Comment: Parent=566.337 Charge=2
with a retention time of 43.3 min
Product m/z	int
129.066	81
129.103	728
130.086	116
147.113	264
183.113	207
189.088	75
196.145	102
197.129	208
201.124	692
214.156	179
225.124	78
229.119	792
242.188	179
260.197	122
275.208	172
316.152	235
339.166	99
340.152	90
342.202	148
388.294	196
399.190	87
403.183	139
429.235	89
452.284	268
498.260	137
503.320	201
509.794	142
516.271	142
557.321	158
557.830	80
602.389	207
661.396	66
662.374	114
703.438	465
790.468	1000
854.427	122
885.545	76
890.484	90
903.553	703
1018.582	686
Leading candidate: IDLSTVDLKK
Certainty: near certain, 99%
Other candidates: none
Calculated monoisotopic mass: 1130.6547 Da | Bonds covered: 9 of 9 | Species: Homo sapiens | Order not fixed by the main ion series: none
Peaks accounted for: y7+ 790.468, b2+ 229.119, y1-H2O+ 129.103, y8+ 903.553, a2+ 201.124, y9+ 1018.582, y6+ 703.438, y8++ 452.284, y1+ 147.113, internal DLS 316.152, y5+ 602.389, y4+ 503.320, y3+ 388.294, internal LK 242.188, y2+ 275.208, b3+ 342.202, y9++ 509.794, internal STVD 403.183, y1-NH3+ 130.086, b4+ 429.235, y8-H2O+ 885.545, internal ST 189.088

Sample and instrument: Derived from Homo sapiens. MS2 fragmentation method: HCD.